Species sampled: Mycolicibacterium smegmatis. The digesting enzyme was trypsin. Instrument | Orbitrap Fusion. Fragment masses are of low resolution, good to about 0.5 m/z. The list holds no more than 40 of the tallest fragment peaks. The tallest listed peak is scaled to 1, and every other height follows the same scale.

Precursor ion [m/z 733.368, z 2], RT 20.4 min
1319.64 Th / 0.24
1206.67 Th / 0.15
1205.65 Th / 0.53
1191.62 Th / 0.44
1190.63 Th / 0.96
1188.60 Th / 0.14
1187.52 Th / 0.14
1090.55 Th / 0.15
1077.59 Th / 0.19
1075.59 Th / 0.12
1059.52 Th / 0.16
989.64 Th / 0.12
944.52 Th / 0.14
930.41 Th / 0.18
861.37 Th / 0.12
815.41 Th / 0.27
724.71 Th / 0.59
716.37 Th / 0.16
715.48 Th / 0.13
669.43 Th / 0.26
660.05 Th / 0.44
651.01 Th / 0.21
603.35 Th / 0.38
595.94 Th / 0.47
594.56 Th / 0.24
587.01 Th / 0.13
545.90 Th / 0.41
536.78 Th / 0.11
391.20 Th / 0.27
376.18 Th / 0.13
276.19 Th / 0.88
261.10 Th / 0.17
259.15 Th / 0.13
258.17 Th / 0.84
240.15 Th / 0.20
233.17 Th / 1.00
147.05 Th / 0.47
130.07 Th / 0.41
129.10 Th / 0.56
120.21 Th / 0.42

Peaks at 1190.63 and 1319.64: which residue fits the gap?
The step is 129.01; glutamate (E) has residue mass 129.04 and matches it.

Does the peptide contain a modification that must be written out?
No.

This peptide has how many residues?
The peptide is 12 residues long.

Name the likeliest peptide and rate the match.
FLDTKRENADEK, 99%

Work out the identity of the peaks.
147.05: y1+ +K | 276.19: y2+ +E | 391.20: y3+ +D | 861.37: y7+ | 989.64: y8+ +K | 1090.55: y9+ +T | 545.90: y9++ | 1205.65: y10+ +D | 603.35: y10++ | 660.05: y11++ +L | 261.10: b2+ +FL | 376.18: b3+ +D | 1075.59: b9+ | 1190.63: b10+ +D | 595.94: b10++ | 1319.64: b11+ +E | 129.10: y1-H2O+ | 258.17: y2-H2O+ | 536.78: y9-H2O++ | 1187.52: y10-H2O+ | 1188.60: y10-NH3+ | 651.01: y11-H2O++ | 233.17: a2+ | 724.71: parent-H2O++ | 1191.62: b10+ M+1 | 1206.67: y10+ M+1

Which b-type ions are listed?
b2, b3, b9, b10 and b11.

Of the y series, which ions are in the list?
y1, y2, y3, y7, y8, y9, y10 and y11.

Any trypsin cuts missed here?
Uncut after K5 and R6; total 2.

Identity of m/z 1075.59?
For m/z 1075.59, the assignment is b9+: the first 9 residues (FLDTKRENA), charge 1+.